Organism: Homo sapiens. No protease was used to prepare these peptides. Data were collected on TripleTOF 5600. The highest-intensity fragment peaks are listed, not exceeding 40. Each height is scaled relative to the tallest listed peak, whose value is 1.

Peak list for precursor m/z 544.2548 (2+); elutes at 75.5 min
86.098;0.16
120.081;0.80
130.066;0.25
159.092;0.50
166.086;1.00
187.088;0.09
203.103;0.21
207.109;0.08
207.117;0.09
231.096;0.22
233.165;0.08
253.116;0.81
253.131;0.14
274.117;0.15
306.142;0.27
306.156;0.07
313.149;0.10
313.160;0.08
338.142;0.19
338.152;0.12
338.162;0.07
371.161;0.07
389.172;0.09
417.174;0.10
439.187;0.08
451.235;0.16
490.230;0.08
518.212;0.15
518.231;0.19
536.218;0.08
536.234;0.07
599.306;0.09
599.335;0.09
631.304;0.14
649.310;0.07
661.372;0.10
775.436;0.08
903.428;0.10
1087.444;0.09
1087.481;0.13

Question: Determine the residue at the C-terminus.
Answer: Phenylalanine [F].

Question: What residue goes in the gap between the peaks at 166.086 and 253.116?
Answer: Peak-to-peak difference 87.030; matches serine (S), residue mass 87.032.

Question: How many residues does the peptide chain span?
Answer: Length: 9 residues.

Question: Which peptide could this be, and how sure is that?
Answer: TETGFIWSF - 0.99

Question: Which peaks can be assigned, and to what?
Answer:
166.086  y1+
253.116  y2+
120.081  immonium F
159.092  immonium W
306.142  TGF internal
231.096  b2+
203.103  a2+
518.231  b5-H2O+
86.098  immonium L/I
274.117  WS internal
631.304  b6-H2O+
389.172  b4+
439.187  y3+
371.161  b4-H2O+
649.310  b6+
536.234  b5+

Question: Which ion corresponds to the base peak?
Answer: Assignment for m/z 166.086: y1+, i.e. the last residue (F), charge 1+.

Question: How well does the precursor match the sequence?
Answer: Calculated m/z: 544.2584; error: -6.6 ppm.